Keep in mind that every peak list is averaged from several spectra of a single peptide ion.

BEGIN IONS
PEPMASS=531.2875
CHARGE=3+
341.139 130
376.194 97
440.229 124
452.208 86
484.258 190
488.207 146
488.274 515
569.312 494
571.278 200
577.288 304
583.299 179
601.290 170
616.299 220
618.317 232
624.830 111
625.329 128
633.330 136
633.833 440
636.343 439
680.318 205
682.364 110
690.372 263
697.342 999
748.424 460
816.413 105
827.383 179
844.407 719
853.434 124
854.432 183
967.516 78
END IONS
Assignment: DLKPENFLFLNNK - near certain
Mods: none; Monoisotopic mass: 1590.8406 Da; Share of listed intensity explained: 53%; Order taken from the database: D1-L2, P4-E5, L8-F9, L10-K13
Peak annotations:
y4	488.274
y6	748.424
y10(2+)	618.317
y11(2+)	682.364
b5	583.299
b6	697.342
b7	844.407
b6-17	680.318
b7-17	827.383
a7	816.413
internal-PEN	341.139
internal-PENF	488.207
internal-PENFL	601.290

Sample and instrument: The sample was sourced from Zea mays. Fragmented using CID.